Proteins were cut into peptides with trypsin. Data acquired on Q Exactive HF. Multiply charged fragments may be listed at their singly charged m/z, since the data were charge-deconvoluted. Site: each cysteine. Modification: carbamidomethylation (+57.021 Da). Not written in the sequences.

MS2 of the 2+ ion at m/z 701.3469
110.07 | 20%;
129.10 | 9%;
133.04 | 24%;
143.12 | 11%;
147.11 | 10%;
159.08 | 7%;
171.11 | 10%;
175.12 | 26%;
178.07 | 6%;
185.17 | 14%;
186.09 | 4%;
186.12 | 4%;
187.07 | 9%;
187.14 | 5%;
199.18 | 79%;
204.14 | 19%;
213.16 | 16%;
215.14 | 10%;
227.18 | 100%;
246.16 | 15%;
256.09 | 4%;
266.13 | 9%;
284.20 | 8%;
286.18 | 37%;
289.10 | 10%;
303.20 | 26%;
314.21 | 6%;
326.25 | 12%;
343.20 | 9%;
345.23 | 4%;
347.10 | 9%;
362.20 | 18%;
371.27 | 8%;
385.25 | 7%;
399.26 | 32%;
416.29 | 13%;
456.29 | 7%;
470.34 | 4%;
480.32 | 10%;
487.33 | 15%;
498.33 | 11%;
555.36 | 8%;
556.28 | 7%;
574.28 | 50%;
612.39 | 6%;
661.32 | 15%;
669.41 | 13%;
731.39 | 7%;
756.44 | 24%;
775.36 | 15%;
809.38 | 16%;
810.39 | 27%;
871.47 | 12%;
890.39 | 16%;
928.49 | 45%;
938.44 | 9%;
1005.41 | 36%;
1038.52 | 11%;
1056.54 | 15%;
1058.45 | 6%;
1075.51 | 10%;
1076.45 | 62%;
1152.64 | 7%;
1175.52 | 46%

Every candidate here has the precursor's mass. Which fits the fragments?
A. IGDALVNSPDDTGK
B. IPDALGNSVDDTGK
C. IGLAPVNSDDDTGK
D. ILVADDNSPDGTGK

Answer: D (ILVADDNSPDGTGK).

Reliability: 99%
Fragment matches: [(129.10, "y1-H2O"), (143.12, "int. VA-CO"), (147.11, "y1"), (159.08, "int. GT"), (171.11, "int. VA"), (185.17, "int. LV-CO"), (186.12, "y2-H2O"), (187.07, "int. AD"), (199.18, "a2"), (204.14, "y2"), (213.16, "int. LV"), (227.18, "b2"), (284.20, "int. LVA"), (326.25, "b3"), (362.20, "y4"), (556.28, "y6-H2O"), (574.28, "y6"), (661.32, "y7"), (775.36, "y8"), (890.39, "y9"), (1005.41, "y10"), (1058.45, "y11-H2O"), (1076.45, "y11"), (1175.52, "y12")]